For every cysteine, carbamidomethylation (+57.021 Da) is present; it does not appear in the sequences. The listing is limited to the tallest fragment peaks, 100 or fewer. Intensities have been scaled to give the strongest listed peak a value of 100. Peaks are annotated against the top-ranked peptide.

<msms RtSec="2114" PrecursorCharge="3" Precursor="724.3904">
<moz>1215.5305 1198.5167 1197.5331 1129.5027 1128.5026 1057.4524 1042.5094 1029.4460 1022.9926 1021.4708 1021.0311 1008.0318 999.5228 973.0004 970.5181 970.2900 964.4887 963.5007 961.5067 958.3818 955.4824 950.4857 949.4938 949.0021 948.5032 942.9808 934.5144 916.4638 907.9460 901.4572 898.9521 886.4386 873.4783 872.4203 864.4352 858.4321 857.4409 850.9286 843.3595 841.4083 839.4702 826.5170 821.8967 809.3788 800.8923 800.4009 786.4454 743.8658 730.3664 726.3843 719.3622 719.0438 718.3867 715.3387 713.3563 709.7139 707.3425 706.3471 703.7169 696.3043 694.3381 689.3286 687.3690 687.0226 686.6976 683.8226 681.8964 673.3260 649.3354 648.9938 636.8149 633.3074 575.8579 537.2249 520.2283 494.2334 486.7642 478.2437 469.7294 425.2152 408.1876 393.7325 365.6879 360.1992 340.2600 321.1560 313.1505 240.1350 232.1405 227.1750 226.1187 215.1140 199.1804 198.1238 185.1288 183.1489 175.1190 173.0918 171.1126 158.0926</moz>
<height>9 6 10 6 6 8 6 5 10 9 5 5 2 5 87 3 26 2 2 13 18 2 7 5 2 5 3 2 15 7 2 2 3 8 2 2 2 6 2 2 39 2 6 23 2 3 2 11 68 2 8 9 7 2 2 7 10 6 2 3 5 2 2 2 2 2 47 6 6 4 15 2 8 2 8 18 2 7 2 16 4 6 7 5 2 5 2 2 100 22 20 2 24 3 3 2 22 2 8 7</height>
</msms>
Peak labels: {"232.1405": "y2", "970.5181": "b18 2+", "681.8964": "b13 2+", "839.4702": "b16 2+", "964.4887": "y18-NH3 2+", "199.1804": "a2", "809.3788": "y7", "227.1750": "b2", "175.1190": "y1", "494.2334": "y4", "907.9460": "y17-NH3 2+", "872.4203": "y16-NH3 2+", "575.8579": "b11 2+", "158.0926": "y1-NH3", "718.3867": "p-H2O 3+", "821.8967": "y15-NH3 2+", "673.3260": "y12 2+", "973.0004": "y18 2+", "1021.0311": "y19-NH3 2+", "185.1288": "int. IA", "826.5170": "b8", "215.1140": "y2-NH3", "916.4638": "y17 2+", "961.5067": "b18-H2O 2+", "340.2600": "b3", "686.6976": "y19 3+", "173.0918": "int. AT"}
Possible identities:
1) IIIATGTRPARPDTVDFDGR (prob. 90%)
Elemental formula: C94H155N29O30; Calculated mass: 2170.1495 Da; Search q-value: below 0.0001; Protein: NAD(P)(+) transhydrogenase (Si-specific) (sthA, Q0RCP8); Position in protein: 185-204; Taxon: Frankia alni; Observed mass: 2170.149 Da; Order taken from the database: A4-R8, P9-R11, P12-D13, T14-D16, F17-D18
Probable co-eluting peptide: VAESGDHFDVASPQPLCGQR [z=3] - b2 171.1126, y3 360.1992, y4 520.2283, y6 730.3664, b8 843.3595, y7 858.4321, y8 955.4824, y9 1042.5094, b11 1128.5026, b12 1215.5305

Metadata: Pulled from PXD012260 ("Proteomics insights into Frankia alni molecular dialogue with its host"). Derived from Frankia alni ACN14a. Sample conditions: strain: ACN14a. Protein digestion was performed with trypsin. For these measurements the instrument was Q Exactive.